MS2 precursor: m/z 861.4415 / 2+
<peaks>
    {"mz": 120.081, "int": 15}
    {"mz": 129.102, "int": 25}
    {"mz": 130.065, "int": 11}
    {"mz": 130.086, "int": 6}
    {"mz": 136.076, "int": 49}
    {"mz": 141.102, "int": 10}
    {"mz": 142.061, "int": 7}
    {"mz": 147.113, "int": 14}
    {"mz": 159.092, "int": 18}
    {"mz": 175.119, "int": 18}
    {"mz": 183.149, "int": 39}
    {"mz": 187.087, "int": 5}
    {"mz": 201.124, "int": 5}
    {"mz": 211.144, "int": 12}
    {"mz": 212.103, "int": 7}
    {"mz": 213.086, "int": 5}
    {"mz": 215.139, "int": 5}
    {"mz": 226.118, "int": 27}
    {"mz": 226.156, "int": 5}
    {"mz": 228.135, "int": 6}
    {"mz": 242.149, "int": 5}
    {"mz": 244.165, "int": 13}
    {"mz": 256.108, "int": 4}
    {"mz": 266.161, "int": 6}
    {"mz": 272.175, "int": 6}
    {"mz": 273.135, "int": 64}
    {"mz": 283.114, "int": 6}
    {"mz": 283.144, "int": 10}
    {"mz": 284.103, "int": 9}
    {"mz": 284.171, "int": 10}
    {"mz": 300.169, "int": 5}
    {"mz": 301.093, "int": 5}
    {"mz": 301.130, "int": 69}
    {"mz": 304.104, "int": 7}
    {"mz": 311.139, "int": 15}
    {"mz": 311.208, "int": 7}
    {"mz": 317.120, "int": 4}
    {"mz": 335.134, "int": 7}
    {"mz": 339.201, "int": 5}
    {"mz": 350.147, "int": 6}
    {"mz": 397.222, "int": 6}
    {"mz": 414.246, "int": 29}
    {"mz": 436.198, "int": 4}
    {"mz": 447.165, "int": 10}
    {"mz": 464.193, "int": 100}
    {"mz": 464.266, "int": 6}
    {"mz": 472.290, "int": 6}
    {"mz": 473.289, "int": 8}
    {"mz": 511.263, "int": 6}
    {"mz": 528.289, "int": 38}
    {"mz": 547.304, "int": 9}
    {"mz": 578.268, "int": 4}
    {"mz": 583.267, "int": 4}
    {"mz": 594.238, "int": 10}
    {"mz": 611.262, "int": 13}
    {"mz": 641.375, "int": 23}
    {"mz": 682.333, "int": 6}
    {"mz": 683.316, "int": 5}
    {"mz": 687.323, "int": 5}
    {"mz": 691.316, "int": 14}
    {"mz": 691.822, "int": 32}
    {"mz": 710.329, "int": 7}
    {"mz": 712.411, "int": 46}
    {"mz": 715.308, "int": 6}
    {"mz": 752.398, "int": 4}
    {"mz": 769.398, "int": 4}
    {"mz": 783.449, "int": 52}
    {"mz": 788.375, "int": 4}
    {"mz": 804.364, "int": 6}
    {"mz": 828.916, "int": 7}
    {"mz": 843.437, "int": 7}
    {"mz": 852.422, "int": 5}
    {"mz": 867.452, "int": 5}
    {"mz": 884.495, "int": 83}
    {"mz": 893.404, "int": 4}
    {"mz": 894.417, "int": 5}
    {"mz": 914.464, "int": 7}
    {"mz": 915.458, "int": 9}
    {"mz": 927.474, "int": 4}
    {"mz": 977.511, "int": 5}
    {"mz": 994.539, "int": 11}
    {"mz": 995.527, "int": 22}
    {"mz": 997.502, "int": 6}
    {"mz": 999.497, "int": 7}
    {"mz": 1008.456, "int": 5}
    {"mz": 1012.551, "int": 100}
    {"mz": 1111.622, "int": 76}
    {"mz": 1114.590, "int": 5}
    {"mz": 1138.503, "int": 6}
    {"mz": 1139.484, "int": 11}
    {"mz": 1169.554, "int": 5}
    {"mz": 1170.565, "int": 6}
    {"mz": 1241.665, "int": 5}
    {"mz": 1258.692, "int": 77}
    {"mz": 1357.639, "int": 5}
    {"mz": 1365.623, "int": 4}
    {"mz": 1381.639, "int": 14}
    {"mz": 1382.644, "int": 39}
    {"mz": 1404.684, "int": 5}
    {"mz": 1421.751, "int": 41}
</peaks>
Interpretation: NWYFVQTAAINPAAR - 0.99
Mods: none; Chemical formula: C80H116N22O21; Monoisotopic mass: 1720.8685 Da; Share of listed intensity explained: 66%; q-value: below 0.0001; Residues whose order the peaks leave open: N1-W2, P12-A14
Matched peaks: 120.081 -> immonium F | 136.076 -> immonium Y | 159.092 -> immonium W | 175.119 -> y1 | 212.103 -> internal-NP | 228.135 -> internal-VQ | 273.135 -> a2 | 283.144 -> internal-YF-CO | 284.103 -> b2-NH3 | 300.169 -> y3-NH3 | 301.130 -> b2 | 311.139 -> internal-YF | 397.222 -> y4-NH3 | 414.246 -> y4 | 436.198 -> a3 | 447.165 -> b3-NH3 | 464.193 -> b3 | 511.263 -> y5-NH3 | 528.289 -> y5 | 547.304 -> y11-H2O^2 | 583.267 -> a4 | 594.238 -> b4-NH3 | 611.262 -> b4 | 641.375 -> y6 | 682.333 -> a5 | 710.329 -> b5 | 712.411 -> y7 | 783.449 -> y8 | 884.495 -> y9 | 994.539 -> y10-H2O | 995.527 -> y10-NH3 | 1012.551 -> y10 | 1111.622 -> y11 | 1241.665 -> y12-NH3 | 1258.692 -> y12 | 1421.751 -> y13

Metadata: The material is from Maribacter sp. MAR_2009_72. Recorded for this sample: strain: MAR_2009_72 (DSM 29384); material: cells; medium: HaHa_100V with 0.3 g/L casamino acids; treatment: galactose; dose: 2 g/L; time: harvest at OD600 0.25. The digestion used trypsin. How were the spectra acquired? On Q Exactive HF, using HCD.